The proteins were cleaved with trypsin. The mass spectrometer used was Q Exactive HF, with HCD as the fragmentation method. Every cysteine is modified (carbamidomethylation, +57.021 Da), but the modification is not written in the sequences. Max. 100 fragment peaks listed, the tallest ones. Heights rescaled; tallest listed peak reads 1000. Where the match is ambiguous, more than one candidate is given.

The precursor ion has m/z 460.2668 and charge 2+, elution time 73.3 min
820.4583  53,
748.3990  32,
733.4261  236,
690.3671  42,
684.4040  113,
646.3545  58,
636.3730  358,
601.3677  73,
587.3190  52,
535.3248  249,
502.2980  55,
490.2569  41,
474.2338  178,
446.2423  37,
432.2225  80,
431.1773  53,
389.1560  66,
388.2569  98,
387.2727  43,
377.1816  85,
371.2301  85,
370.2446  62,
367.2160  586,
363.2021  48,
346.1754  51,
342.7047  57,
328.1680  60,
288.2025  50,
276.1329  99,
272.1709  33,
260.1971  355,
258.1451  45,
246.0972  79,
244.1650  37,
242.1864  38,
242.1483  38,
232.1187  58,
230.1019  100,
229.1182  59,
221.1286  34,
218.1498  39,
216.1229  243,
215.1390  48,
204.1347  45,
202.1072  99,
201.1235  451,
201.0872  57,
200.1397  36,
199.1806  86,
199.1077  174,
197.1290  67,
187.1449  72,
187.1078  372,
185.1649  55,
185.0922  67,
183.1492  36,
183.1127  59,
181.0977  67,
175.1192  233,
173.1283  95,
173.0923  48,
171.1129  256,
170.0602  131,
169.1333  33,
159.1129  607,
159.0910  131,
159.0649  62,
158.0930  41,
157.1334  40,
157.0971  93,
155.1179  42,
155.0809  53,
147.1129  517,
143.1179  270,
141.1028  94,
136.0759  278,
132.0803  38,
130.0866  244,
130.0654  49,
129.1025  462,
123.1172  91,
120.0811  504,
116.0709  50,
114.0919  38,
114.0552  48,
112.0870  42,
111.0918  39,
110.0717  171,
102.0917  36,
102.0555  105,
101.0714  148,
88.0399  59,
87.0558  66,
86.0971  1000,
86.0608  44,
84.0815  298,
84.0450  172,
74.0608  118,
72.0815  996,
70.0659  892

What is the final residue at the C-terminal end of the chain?
K (lysine).

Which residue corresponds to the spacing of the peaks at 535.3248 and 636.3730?
The separation is 101.0482, consistent with threonine (T) at residue mass 101.0477.

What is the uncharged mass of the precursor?
Neutral mass: 918.519 Da; formula: (m/z − 1.00728) × 2.

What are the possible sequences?
VSPTFQLK
Estimated probability: 99%

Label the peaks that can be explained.
P immonium (70.0659); V immonium (72.0815); T immonium (74.0608); Q-NH3 immonium (84.0450); K-NH3 immonium (84.0815); L/I immonium (86.0971); Q immonium (101.0714); F immonium (120.0811); y1-H2O (129.1025); y1-NH3 (130.0866); y1 (147.1129); int SP-CO (157.0971); a2 (159.1129); int PT-CO (171.1129); int PT-H2O (181.0977); int SP (185.0922); b2 (187.1078); int PT (199.1077); int QL (242.1483); y2-H2O (242.1864); y2 (260.1971); int FQ (276.1329); int PTF-H2O (328.1680); int PTF (346.1754); y6(2+) (367.2160); y3-H2O (370.2446); y3-NH3 (371.2301); int TFQ (377.1816); y3 (388.2569); int PTFQ (474.2338); y4 (535.3248); int PTFQL (587.3190); y5 (636.3730); y6 (733.4261); y7 (820.4583)